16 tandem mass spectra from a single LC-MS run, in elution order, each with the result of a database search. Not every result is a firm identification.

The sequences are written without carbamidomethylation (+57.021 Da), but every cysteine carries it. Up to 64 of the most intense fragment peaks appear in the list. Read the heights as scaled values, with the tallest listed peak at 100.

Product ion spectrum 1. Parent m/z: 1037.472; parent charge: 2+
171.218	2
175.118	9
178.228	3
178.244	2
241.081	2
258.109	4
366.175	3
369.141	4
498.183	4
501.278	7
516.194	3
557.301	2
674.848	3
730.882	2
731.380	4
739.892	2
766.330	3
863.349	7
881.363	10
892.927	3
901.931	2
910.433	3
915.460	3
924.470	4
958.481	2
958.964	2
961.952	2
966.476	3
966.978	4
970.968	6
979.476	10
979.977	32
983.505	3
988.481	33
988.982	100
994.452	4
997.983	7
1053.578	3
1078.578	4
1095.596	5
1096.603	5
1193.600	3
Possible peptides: {"EEQELHDIHSTRS[+79.9663]KER": "60%", "EEQELHDIHS[+79.9663]TRSKER": "20%", "EEQELHDIHST[+79.9663]RSKER": "10%"}
Positional isomers that this scan does not fully resolve.
Fragment ions (top candidate):
| m/z | ion |
|---|---|
| 988.481 | precursor-H3PO4 2+ |
| 881.363 | b7 |
| 175.118 | y1 |
| 863.349 | b7-H2O |
| 501.278 | y4-H3PO4 |
| 1096.603 | y9-H3PO4 isotope |
| 1095.596 | y9-H3PO4 |
| 369.141 | b3-H2O |
| 994.452 | b8 |
| 731.380 | y12-H3PO4 2+ isotope |
| 498.183 | b4-H2O |
| 1193.600 | y9 |
| 516.194 | b4 |
| 366.175 | int LHD |
| 766.330 | b6 |
| 241.081 | b2-H2O |
| 730.882 | y12-H3PO4 2+ |

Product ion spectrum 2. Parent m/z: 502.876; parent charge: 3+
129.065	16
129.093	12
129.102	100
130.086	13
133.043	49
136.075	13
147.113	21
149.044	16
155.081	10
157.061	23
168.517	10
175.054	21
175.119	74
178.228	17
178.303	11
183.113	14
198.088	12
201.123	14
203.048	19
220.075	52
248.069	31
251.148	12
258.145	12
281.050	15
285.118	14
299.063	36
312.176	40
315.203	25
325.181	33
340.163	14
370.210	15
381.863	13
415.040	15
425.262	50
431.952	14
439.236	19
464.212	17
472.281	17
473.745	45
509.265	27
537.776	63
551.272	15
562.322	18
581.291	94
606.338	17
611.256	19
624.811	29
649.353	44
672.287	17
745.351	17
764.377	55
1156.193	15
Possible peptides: {"CSSGAS[+79.9663]LDSHLHR": "99%"}
Fragment ions:
| m/z | ion |
|---|---|
| 581.291 | y11-H3PO4 2+ |
| 175.119 | y1 |
| 537.776 | y10-H3PO4 2+ |
| 764.377 | y6 |
| 220.075 | a2 |
| 425.262 | y3 |
| 133.043 | a1 |
| 473.745 | y8-H3PO4 2+ |
| 649.353 | y5 |
| 312.176 | y2 |
| 325.181 | y5 2+ |
| 248.069 | b2 |
| 624.811 | y12-H3PO4 2+ |
| 509.265 | y9-H3PO4 2+ |
| 439.236 | y7 2+ |
| 562.322 | y4 |
| 129.065 | int GA |
| 251.148 | int HL |

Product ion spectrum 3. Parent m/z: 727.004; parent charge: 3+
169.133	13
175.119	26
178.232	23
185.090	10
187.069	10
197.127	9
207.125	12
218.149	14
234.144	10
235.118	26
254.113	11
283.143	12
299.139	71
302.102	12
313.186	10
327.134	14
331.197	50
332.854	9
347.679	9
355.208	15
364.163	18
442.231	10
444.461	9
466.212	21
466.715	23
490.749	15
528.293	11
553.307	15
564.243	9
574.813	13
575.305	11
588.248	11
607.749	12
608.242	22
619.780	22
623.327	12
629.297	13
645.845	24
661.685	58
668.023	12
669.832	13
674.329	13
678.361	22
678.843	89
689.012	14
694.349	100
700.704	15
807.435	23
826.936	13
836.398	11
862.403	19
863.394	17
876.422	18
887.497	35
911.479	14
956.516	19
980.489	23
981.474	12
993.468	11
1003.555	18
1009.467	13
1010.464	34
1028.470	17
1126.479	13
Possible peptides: {"VRANSKS[+79.9663]EGS[+79.9663]PVLPHEPSK": "80%", "VRANS[+79.9663]KSEGS[+79.9663]PVLPHEPSK": "10%"}
Positional isomers that this scan does not fully resolve.
Fragment ions (top candidate):
| m/z | ion |
|---|---|
| 694.349 | y6 |
| 331.197 | y3 |
| 807.435 | y7 |
| 1003.555 | y9 |
| 528.293 | b5 |
| 234.144 | y2 |
| 442.231 | y4-H2O |
| 313.186 | y3-H2O |
| 347.679 | y6 2+ |

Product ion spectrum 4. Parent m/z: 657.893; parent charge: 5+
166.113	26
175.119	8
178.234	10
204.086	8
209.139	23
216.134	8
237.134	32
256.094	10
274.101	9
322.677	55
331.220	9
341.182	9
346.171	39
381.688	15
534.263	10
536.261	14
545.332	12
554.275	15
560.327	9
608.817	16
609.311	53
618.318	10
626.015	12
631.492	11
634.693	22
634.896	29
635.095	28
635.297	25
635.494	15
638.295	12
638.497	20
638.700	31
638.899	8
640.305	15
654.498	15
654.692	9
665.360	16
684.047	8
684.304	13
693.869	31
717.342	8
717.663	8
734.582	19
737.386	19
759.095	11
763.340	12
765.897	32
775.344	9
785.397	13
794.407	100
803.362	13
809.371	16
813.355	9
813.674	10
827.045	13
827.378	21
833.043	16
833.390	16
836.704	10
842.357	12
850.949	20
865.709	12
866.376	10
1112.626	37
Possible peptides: {"HVMSVHAS[+79.9663]GDASHTARDEVDAAESTPTDRR": "25%", "HVMSVHASGDAS[+79.9663]HTARDEVDAAESTPTDRR": "15%", "HVMSVHASGDASHTARDEVDAAEST[+79.9663]PTDRR": "5%", "HVMSVHASGDASHT[+79.9663]ARDEVDAAESTPTDRR": "5%", "something unlisted": "50%"}
Positional isomers that this scan does not fully resolve.
Fragment ions (top candidate):
| m/z | ion |
|---|---|
| 322.677 | y5 2+ |
| 346.171 | b6 2+ |
| 237.134 | b2 |
| 638.700 | precursor-H3PO4 5+ 2nd isotope |
| 166.113 | y2 2+ |
| 209.139 | a2 |
| 638.497 | precursor-H3PO4 5+ isotope |
| 554.275 | b5 |
| 381.688 | b7 2+ |
| 536.261 | b5-H2O |
| 865.709 | y24 3+ |
| 638.295 | precursor-H3PO4 5+ |
| 256.094 | int DAS-H2O |
| 274.101 | int DAS |
| 331.220 | y2 |
| 638.899 | precursor-H3PO4 5+ 3rd isotope |
| 175.119 | y1 |

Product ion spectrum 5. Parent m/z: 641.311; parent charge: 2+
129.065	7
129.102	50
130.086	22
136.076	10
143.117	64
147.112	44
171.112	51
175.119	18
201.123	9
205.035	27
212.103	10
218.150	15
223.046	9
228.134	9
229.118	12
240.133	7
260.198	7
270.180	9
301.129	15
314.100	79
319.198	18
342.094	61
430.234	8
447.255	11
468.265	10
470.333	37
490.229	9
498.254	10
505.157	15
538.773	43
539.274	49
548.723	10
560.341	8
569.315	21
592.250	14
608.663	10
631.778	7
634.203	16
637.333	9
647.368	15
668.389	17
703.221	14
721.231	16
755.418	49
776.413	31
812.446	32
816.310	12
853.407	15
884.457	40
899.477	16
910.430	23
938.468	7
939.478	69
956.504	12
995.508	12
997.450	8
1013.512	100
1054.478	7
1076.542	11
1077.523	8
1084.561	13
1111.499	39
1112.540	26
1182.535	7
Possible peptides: {"VAGGSGSES[+79.9663]PLLK": "99%"}
Fragment ions:
| m/z | ion |
|---|---|
| 1013.512 | y11-H3PO4 |
| 143.117 | a2 |
| 171.112 | b2 |
| 129.102 | y1-H2O |
| 147.112 | y1 |
| 1111.499 | y11 |
| 470.333 | y4 |
| 812.446 | y8-H3PO4 |
| 910.430 | y8 |
| 130.086 | y1-NH3 |
| 668.389 | y6-H3PO4 |
| 899.477 | y9-H3PO4 |
| 853.407 | y7 |
| 1084.561 | y12-H3PO4 |
| 956.504 | y10-H3PO4 |
| 637.333 | y5 |
| 490.229 | y9-H2O 2+ |
| 228.134 | b3 |
| 997.450 | y9 |
| 1054.478 | y10 |
| 260.198 | y2 |
| 1182.535 | y12 |
| 129.065 | int AG |
Probably co-isolated: GIVEESVTGVHR, 2+, precursor 641.84. Ions: y1 175.119, b3 270.180, y4 468.265, y5 569.315, y7 755.418, y8 884.457

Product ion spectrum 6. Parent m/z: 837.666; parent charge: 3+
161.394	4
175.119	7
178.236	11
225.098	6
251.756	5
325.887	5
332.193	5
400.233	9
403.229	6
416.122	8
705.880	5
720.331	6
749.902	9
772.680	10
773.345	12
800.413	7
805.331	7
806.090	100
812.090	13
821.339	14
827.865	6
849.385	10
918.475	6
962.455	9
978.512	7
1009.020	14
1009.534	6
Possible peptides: {"KMVSS[+79.9663]EGS[+79.9663]TESEHLEGMEAGQK": "25%", "KMVS[+79.9663]SEGS[+79.9663]TESEHLEGMEAGQK": "25%", "KMVS[+79.9663]S[+79.9663]EGSTESEHLEGMEAGQK": "20%", "something unlisted": "30%"}
Positional isomers that this scan does not fully resolve.
Fragment ions (top candidate):
| m/z | ion |
|---|---|
| 773.345 | y14 2+ |
| 849.385 | y8 |
| 962.455 | y9 |
| 720.331 | y7 |
| 403.229 | y4 |
| 332.193 | y3 |

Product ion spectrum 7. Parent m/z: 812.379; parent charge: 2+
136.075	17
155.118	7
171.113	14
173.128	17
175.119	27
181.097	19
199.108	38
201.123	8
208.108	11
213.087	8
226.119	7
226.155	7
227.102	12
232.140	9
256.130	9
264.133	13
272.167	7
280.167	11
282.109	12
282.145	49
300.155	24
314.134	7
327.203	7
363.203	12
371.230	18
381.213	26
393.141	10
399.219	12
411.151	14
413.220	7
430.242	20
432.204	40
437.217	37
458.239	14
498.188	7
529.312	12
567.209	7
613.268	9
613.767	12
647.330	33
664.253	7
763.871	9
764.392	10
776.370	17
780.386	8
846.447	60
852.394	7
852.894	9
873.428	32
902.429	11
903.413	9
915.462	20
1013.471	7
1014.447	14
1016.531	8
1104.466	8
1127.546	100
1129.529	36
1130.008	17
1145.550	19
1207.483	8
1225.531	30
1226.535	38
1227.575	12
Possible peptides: {"TPTVPDS[+79.9663]PGYVGPTR": "99%"}
Fragment ions:
| m/z | ion |
|---|---|
| 1127.546 | y11-H3PO4 |
| 846.447 | y8 |
| 282.145 | b3-H2O |
| 199.108 | b2 |
| 1226.535 | y11 isotope |
| 1225.531 | y11 |
| 175.119 | y1 |
| 381.213 | b4-H2O |
| 300.155 | b3 |
| 430.242 | y4 |
| 915.462 | y9-H3PO4 |
| 181.097 | b2-H2O |
| 371.230 | a4 |
| 173.128 | int TV-CO |
| 136.075 | imm. Y |
| 171.113 | a2 |
| 458.239 | y9-H3PO4 2+ |
| 399.219 | b4 |
| 613.767 | y11 2+ isotope |
| 529.312 | y5 |
| 256.130 | int GPT |
| 613.268 | y11 2+ |
| 213.087 | int PD |
| 201.123 | int TV |
| 413.220 | y4-NH3 |

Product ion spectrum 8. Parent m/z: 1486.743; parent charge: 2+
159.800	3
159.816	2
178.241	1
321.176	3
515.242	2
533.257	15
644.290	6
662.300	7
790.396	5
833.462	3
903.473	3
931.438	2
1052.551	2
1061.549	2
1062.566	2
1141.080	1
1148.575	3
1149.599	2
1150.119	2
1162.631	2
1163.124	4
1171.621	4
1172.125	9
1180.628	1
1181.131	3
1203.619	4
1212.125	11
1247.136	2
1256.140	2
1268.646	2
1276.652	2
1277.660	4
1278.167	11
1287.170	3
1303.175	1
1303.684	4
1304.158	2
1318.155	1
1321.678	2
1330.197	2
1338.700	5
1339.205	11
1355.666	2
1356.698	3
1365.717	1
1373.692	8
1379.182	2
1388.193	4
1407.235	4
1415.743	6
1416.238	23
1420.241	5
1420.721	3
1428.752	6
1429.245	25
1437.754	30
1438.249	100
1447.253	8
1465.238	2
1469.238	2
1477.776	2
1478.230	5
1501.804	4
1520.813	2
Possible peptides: {"TPALS[+79.9663]PQRPLTTQQPQSGTLKEPDSSK": "85%", "T[+79.9663]PALSPQRPLTTQQPQSGTLKEPDSSK": "15%"}
Positional isomers that this scan does not fully resolve.
Fragment ions (top candidate):
| m/z | ion |
|---|---|
| 1437.754 | precursor-H3PO4 2+ |
| 533.257 | y5 |
| 1212.125 | y22 2+ |
| 1339.205 | y25-H3PO4 2+ isotope |
| 1278.167 | b24-H3PO4 2+ isotope |
| 1172.125 | b22-H3PO4 2+ isotope |
| 1373.692 | y13 |
| 662.300 | y6 |
| 644.290 | y6-H2O |
| 1478.230 | precursor-NH3 2+ |
| 790.396 | y7 |
| 1338.700 | y25-H3PO4 2+ |
| 1501.804 | b14-H3PO4 |
| 1171.621 | b22-H3PO4 2+ |
| 1303.684 | y24-H3PO4 2+ isotope |
| 1277.660 | b24-H3PO4 2+ |
| 1203.619 | y22-NH3 2+ |
| 1148.575 | y11 |
| 321.176 | y3 |
| 833.462 | b8-H3PO4 |
| 903.473 | y8 |
| 1061.549 | y10 |
| 515.242 | y5-H2O |
| 931.438 | b8 |
| 1355.666 | y13-H2O |
| 1379.182 | y25-NH3 2+ |
| 1276.652 | y12 |
| 1303.175 | y24-H3PO4 2+ |
| 1318.155 | b24-NH3 2+ |

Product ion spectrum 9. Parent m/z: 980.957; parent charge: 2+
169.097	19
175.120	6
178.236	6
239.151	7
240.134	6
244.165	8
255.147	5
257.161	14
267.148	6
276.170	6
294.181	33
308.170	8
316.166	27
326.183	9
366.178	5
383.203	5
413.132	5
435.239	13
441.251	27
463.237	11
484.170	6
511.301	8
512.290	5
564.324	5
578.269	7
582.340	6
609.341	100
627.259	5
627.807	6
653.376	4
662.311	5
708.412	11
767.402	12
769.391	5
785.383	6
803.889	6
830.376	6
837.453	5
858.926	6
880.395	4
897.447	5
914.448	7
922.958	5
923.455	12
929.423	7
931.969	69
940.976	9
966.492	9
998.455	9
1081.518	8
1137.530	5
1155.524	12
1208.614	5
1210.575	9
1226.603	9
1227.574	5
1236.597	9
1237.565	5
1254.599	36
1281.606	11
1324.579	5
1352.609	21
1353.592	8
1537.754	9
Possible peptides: {"KQS[+79.9663]GKAAEDEEVPAFFK": "99%"}
Fragment ions:
| m/z | ion |
|---|---|
| 609.341 | y5 |
| 931.969 | precursor-H3PO4 2+ |
| 1254.599 | b12-H3PO4 |
| 294.181 | y2 |
| 316.166 | int PAF |
| 441.251 | y3 |
| 169.097 | int PA |
| 257.161 | b2 |
| 1155.524 | b11-H3PO4 |
| 463.237 | int PAFF |
| 1281.606 | y11 |
| 708.412 | y6 |
| 1537.754 | y14 |
| 326.183 | b3-H3PO4 |
| 1210.575 | y10 |
| 966.492 | y8 |
| 1081.518 | y9 |
| 511.301 | b5-H3PO4 |
| 578.269 | b11-H3PO4 2+ |
| 239.151 | b2-H2O |
| 240.134 | b2-NH3 |
| 276.170 | y2-H2O |
| 858.926 | b16-H3PO4 2+ |
| 803.889 | y15-H3PO4 2+ |
| 785.383 | b15-H3PO4 2+ |
| 582.340 | b6-H3PO4 |
| 627.807 | b12-H3PO4 2+ |
| 512.290 | y4 |
| 662.311 | b6-H2O |
| 897.447 | b9-H3PO4 |
| 627.259 | b11 2+ |
| 837.453 | y7 |
| 383.203 | b4-H3PO4 |
| 769.391 | y14 2+ |
| 880.395 | b8 |
| 653.376 | b7-H3PO4 |

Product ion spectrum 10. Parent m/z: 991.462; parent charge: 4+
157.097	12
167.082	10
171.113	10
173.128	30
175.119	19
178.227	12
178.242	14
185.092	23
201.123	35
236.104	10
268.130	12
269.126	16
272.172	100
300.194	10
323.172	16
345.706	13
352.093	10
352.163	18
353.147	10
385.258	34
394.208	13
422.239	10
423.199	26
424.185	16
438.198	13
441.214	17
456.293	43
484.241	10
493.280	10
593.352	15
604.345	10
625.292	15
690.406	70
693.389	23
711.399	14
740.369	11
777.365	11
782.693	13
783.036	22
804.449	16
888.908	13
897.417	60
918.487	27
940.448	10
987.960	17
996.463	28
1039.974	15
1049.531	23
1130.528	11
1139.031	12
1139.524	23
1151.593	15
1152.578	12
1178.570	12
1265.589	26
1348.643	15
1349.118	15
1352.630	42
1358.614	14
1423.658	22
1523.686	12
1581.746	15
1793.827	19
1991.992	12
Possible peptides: {"TVVGPSVAPGNTAPS[+79.9663]PSSPTSPTPDGTASSEMNNPHAIPR": "50%", "TVVGPSVAPGNTAPSPSS[+79.9663]PTSPTPDGTASSEMNNPHAIPR": "35%", "TVVGPSVAPGNTAPSPS[+79.9663]SPTSPTPDGTASSEMNNPHAIPR": "10%"}
Positional isomers that this scan does not fully resolve.
Fragment ions (top candidate):
| m/z | ion |
|---|---|
| 272.172 | y2 |
| 690.406 | y6 |
| 897.417 | y17 2+ |
| 456.293 | y4 |
| 1352.630 | y12 |
| 201.123 | b2 |
| 385.258 | y3 |
| 173.128 | a2 |
| 996.463 | y19 2+ |
| 918.487 | y8 |
| 1265.589 | y11 |
| 1049.531 | y9 |
| 693.389 | b8-H2O |
| 185.092 | int PS |
| 1139.524 | y22 2+ isotope |
| 1423.658 | y13 |
| 1793.827 | y17 |
| 175.119 | y1 |
| 987.960 | y19-NH3 2+ |
| 269.126 | int PGN |
| 804.449 | y7 |
| 593.352 | y5 |
| 1151.593 | b13 |
| 1581.746 | y15 |
| 1039.974 | y20 2+ |
| 711.399 | b8 |
| 394.208 | y7-NH3 2+ |
| 345.706 | y6 2+ |
| 888.908 | y17-NH3 2+ |
| 1178.570 | y10 |
| 157.097 | int VG |
| 1139.031 | y22 2+ |
| 1130.528 | y22-NH3 2+ |
| 300.194 | b3 |
| 171.113 | int VA |
| 352.093 | int S[+79.9663]PS |
| 167.082 | int PS-H2O |
| 484.241 | int PTSPT |

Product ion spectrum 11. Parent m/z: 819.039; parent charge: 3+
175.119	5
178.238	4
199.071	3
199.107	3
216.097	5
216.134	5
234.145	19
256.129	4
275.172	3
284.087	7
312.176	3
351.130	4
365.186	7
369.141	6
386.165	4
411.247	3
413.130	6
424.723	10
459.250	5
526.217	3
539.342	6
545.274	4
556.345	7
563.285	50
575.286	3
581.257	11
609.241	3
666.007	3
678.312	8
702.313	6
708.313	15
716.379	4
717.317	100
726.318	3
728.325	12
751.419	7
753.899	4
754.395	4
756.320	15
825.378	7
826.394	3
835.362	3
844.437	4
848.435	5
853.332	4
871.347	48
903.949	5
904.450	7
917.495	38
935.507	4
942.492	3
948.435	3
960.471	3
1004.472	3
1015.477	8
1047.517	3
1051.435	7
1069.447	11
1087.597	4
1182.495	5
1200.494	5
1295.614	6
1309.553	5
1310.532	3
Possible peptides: {"QSSTFGGADGGFSAGIPS[+79.9663]PDKVHR": "90%"}
Fragment ions:
| m/z | ion |
|---|---|
| 917.495 | y8-H3PO4 |
| 1015.477 | y8 |
| 751.419 | y6 |
| 904.450 | y19-H3PO4 2+ isotope |
| 539.342 | y4 |
| 216.097 | b2 |
| 175.119 | y1 |
| 459.250 | y8-H3PO4 2+ |
| 903.949 | y19-H3PO4 2+ |
| 1309.553 | b15-H2O |
| 1087.597 | y10-H3PO4 |
| 754.395 | y15-H3PO4 2+ isotope |
| 753.899 | y15-H3PO4 2+ |
| 386.165 | b4-H2O |
| 312.176 | y2 |
| 411.247 | y3 |
| 199.071 | b2-NH3 |
| 1310.532 | b15-NH3 |

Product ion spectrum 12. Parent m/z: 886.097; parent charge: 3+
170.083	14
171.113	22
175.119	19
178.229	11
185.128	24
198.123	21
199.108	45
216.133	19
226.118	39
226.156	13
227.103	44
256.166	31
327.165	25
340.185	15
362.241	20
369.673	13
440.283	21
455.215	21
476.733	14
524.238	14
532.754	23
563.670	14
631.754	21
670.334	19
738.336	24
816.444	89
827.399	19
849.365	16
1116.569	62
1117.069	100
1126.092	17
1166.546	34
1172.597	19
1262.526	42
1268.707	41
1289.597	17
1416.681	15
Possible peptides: {"TPQPCSRPAS[+79.9663]PEPELLPELDSKK": "75%", "TPQPCS[+79.9663]RPASPEPELLPELDSKK": "15%"}
Positional isomers that this scan does not fully resolve.
Fragment ions (top candidate):
| m/z | ion |
|---|---|
| 1117.069 | y20-H3PO4 2+ isotope |
| 816.444 | y7 |
| 1116.569 | y20-H3PO4 2+ |
| 199.108 | b2 |
| 1268.707 | y11 |
| 327.165 | b3 |
| 532.754 | b10-H3PO4 2+ |
| 171.113 | a2 |
| 455.215 | int PELD |
| 362.241 | y3 |
| 340.185 | int PEL |

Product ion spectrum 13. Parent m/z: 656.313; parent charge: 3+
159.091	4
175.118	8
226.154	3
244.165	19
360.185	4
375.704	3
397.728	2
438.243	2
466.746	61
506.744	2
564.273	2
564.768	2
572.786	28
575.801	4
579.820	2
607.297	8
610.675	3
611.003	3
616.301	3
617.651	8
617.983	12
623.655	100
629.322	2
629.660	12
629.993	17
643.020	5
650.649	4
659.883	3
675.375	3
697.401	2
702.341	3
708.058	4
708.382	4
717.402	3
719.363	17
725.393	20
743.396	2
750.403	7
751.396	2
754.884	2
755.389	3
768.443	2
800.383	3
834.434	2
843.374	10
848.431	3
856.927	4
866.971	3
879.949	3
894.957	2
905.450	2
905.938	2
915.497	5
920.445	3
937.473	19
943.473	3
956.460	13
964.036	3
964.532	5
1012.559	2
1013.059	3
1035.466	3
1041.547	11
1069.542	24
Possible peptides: {"RLALSDS[+79.9663]PDGRPGGFWR": "90%", "RLALS[+79.9663]DSPDGRPGGFWR": "5%"}
Positional isomers that this scan does not fully resolve.
Fragment ions (top candidate):
| m/z | ion |
|---|---|
| 623.655 | precursor-H3PO4 3+ |
| 466.746 | y8 2+ |
| 572.786 | y10 2+ |
| 725.393 | b7-H3PO4 |
| 937.473 | b9-H3PO4 |
| 719.363 | y6 |
| 175.118 | y1 |
| 607.297 | y11-H3PO4 2+ |
| 159.091 | imm. W |
| 575.801 | b11-H3PO4 2+ |
| 360.185 | y6 2+ |
| 856.927 | y16-H3PO4 2+ |
| 702.341 | y6-NH3 |
| 755.389 | b15-H3PO4 2+ isotope |
| 800.383 | y15-H3PO4 2+ |
| 754.884 | b15-H3PO4 2+ |
| 564.273 | y10-NH3 2+ |

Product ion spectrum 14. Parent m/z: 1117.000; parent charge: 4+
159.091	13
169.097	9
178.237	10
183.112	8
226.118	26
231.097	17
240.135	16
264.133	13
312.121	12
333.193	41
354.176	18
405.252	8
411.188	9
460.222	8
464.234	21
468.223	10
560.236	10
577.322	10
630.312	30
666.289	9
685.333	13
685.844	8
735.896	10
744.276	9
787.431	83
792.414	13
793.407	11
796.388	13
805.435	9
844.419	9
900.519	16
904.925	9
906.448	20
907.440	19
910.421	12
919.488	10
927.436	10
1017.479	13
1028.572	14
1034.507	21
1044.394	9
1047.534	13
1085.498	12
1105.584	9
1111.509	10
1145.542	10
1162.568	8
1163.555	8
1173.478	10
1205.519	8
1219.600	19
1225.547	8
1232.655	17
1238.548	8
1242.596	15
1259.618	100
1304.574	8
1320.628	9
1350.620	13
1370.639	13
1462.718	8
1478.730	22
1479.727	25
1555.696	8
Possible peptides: {"LKYGTELNQGDMKPPSYDS[+79.9663]DEGNETEVQPQQNSQLMWK": "45%", "LKYGTELNQGDMKPPS[+79.9663]YDSDEGNETEVQPQQNSQLMWK": "35%", "LKYGTELNQGDMKPPSYDSDEGNET[+79.9663]EVQPQQNSQLMWK": "5%"}
Positional isomers that this scan does not fully resolve.
Fragment ions (top candidate):
| m/z | ion |
|---|---|
| 1259.618 | y10 |
| 787.431 | b7-H2O |
| 333.193 | y2 |
| 630.312 | y10 2+ |
| 226.118 | int QP |
| 1479.727 | b13 isotope |
| 1478.730 | b13 |
| 1034.507 | y8 |
| 464.234 | y3 |
| 906.448 | y7 |
| 1219.600 | b11 |
| 354.176 | int QPQ |
| 231.097 | int TE |
| 1242.596 | y10-NH3 |
| 685.333 | y11-H2O 2+ |
| 1350.620 | b12 |
| 159.091 | imm. W |
| 792.414 | y6 |
| 1047.534 | b9 |
| 1017.479 | y8-NH3 |
| 1370.639 | y11-NH3 |
| 468.223 | int PQQN |
| 577.322 | y4 |
| 560.236 | int PPSYD |
| 1111.509 | b20-H3PO4 2+ |
| 1145.542 | y9-NH3 |
| 919.488 | b8 |
| 805.435 | b7 |
| 1162.568 | y9 |
| 405.252 | b3 |
| 460.222 | int SQLM |
| 1205.519 | y20-H2O 2+ |
| 1304.574 | y22-H3PO4 2+ |

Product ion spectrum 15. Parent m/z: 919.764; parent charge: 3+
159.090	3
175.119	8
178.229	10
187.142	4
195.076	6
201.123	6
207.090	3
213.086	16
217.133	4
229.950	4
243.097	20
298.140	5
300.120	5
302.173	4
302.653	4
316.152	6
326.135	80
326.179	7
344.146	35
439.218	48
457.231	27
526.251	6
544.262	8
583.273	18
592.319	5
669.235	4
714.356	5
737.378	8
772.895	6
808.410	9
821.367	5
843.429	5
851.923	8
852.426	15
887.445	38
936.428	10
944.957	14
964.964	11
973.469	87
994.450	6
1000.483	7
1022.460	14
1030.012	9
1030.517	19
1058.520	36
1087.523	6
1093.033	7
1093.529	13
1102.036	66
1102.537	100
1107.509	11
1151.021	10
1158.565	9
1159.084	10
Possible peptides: {"[+42.0106]-AETLSGLGDASAAGAAAVSSAAS[+79.9663]ETGTRR": "45%", "[+42.0106]-AETLSGLGDASAAGAAAVSSAASET[+79.9663]GTRR": "25%", "[+42.0106]-AETLSGLGDASAAGAAAVSSAASETGT[+79.9663]RR": "20%", "something unlisted": "10%"}
Positional isomers that this scan does not fully resolve.
Fragment ions (top candidate):
| m/z | ion |
|---|---|
| 1102.537 | y25-H3PO4 2+ isotope |
| 973.469 | y22-H3PO4 2+ |
| 326.135 | b3-H2O |
| 1102.036 | y25-H3PO4 2+ |
| 439.218 | b4-H2O |
| 887.445 | y20-H3PO4 2+ |
| 1058.520 | y24-H3PO4 2+ |
| 344.146 | b3 |
| 457.231 | b4 |
| 243.097 | b2 |
| 1030.517 | y23-H3PO4 2+ isotope |
| 583.273 | b6-H2O |
| 852.426 | y19-H3PO4 2+ isotope |
| 944.957 | y21-H3PO4 2+ |
| 1022.460 | y22 2+ |
| 1107.509 | y24 2+ |
| 1151.021 | y25 2+ |
| 936.428 | y20 2+ |
| 1030.012 | y23-H3PO4 2+ |
| 1158.565 | y26-H3PO4 2+ |
| 808.410 | y18-H3PO4 2+ |
| 175.119 | y1 |
| 737.378 | y16-H3PO4 2+ |
| 544.262 | b5 |
| 851.923 | y19-H3PO4 2+ |
| 316.152 | a3 |
| 201.123 | int LS |
| 526.251 | b5-H2O |
| 772.895 | y17-H3PO4 2+ |
| 714.356 | b7 |
| 302.173 | int TLS |

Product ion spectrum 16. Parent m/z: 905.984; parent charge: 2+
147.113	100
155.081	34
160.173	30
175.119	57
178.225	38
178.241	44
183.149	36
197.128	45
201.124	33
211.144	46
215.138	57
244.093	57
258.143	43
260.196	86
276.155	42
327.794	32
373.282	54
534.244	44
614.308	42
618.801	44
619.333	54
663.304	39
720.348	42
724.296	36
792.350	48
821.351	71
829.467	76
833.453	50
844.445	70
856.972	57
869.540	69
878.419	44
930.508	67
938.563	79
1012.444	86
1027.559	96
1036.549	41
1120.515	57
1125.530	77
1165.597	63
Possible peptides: {"LTMGMLKS[+79.9663]PNTAILIK": "98%"}
Fragment ions:
| m/z | ion |
|---|---|
| 147.113 | y1 |
| 260.196 | y2 |
| 938.563 | y9-H3PO4 |
| 844.445 | b8-H3PO4 |
| 869.540 | y8 |
| 215.138 | b2 |
| 373.282 | y3 |
| 197.128 | b2-H2O |
| 534.244 | b5 |
| 614.308 | b12-H3PO4 2+ |
| 1036.549 | y9 |
| 663.304 | b12 2+ |

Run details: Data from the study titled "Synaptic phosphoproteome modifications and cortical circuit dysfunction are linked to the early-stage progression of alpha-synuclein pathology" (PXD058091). The sample material stems from Mus musculus. Proteins were subjected to digestion with trypsin. Data were collected with HCD fragmentation on Orbitrap Fusion Lumos.